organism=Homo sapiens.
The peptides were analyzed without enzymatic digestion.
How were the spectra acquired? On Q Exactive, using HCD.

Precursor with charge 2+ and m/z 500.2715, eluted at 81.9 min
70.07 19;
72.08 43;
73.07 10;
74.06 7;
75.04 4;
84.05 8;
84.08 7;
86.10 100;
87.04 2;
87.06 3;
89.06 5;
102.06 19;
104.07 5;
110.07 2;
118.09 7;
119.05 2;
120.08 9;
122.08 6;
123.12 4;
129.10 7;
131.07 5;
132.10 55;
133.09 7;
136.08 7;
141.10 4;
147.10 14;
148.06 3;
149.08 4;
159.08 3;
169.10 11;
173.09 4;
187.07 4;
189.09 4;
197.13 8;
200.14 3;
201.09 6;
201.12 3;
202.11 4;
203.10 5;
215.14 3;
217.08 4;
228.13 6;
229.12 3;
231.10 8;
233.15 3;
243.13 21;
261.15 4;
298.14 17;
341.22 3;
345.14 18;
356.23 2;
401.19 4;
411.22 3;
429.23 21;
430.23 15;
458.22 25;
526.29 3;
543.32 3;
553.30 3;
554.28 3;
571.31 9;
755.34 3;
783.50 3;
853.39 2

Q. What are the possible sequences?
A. TENIIPAEI (confidence 99%)

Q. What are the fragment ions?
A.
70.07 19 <imm(P)>;
72.08 43 <?>;
73.07 10 <?>;
74.06 7 <a1>;
75.04 4 <?>;
84.05 8 <imm(E-H2O)>;
84.08 7 <?>;
86.10 100 <imm(L/I)>;
87.04 2 <?>;
87.06 3 <imm(N)>;
89.06 5 <?>;
102.06 19 <imm(E)>;
104.07 5 <?>;
110.07 2 <?>;
118.09 7 <?>;
119.05 2 <?>;
120.08 9 <?>;
122.08 6 <?>;
123.12 4 <?>;
129.10 7 <?>;
131.07 5 <?>;
132.10 55 <y1>;
133.09 7 <?>;
136.08 7 <?>;
141.10 4 <int(PA-CO)>;
147.10 14 <?>;
148.06 3 <?>;
149.08 4 <?>;
159.08 3 <?>;
169.10 11 <int(PA)>;
173.09 4 <int(AE-CO)>;
187.07 4 <?>;
189.09 4 <?>;
197.13 8 <?>;
200.14 3 <int(NI-CO)>;
201.09 6 <int(AE)>;
201.12 3 <?>;
202.11 4 <?>;
203.10 5 <a2>;
215.14 3 <?>;
217.08 4 <?>;
228.13 6 <int(NI)>;
229.12 3 <?>;
231.10 8 <b2>;
233.15 3 <?>;
243.13 21 <y2-H2O>;
261.15 4 <y2>;
298.14 17 <int(PAE)>;
341.22 3 <int(NII)>;
345.14 18 <b3>;
356.23 2 <?>;
401.19 4 <?>;
411.22 3 <y4-H2O>;
429.23 21 <y4>;
430.23 15 <a4>;
458.22 25 <b4>;
526.29 3 <?>;
543.32 3 <a5>;
553.30 3 <b5-H2O>;
554.28 3 <b5-NH3>;
571.31 9 <b5>;
755.34 3 <?>;
783.50 3 <?>;
853.39 2 <?>

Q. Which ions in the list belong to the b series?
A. b2, b3, b4 and b5.

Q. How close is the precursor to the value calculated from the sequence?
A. Theoretical m/z 500.2715; mass error 0.0 ppm.